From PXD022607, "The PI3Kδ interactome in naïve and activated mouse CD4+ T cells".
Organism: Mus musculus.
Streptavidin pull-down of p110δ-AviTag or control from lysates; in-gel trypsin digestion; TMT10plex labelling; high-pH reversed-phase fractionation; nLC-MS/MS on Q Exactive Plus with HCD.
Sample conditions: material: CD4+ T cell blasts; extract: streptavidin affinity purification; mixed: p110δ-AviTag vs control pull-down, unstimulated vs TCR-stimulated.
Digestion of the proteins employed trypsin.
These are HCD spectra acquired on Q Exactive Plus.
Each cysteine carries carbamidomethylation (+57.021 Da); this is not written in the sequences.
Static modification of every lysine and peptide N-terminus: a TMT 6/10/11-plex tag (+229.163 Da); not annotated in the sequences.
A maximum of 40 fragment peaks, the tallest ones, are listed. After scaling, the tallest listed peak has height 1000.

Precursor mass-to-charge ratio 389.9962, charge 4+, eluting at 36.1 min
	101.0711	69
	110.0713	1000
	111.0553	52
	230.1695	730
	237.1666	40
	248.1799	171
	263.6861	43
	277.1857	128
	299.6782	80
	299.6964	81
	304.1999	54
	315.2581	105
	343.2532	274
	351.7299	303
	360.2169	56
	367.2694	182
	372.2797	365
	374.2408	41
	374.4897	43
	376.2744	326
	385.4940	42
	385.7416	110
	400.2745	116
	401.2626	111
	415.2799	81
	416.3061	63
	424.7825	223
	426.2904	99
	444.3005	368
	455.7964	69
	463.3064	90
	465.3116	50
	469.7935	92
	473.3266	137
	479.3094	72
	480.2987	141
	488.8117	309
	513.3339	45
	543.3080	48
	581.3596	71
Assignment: LTHQDKK (confident)
Monoisotopic mass: 1555.9655 Da; Backbone bonds with an ion: 6 of 6; Protein match: E3 ubiquitin-protein ligase TRIP12 (Trip12, G5E870); Protein's organism: Mus musculus; Neutral mass: 1555.956 Da; Order taken from the database: none
Assignments:
* 376.2744 = y1 +K
* 367.2694 = y2++ +K
* 424.7825 = y3++ +D
* 488.8117 = y4++ +Q
* 343.2532 = b1 +L
* 444.3005 = b2 +T
* 581.3596 = b3 +H
* 480.2987 = y4-NH3++
* 426.2904 = b2-H2O
* 315.2581 = a1
* 416.3061 = a2
* 385.4940 = parent-H2O++++
* 385.7416 = parent-NH3++++
* 101.0711 = imm(Q)
* 110.0713 = imm(H)
* 230.1695 = whole tag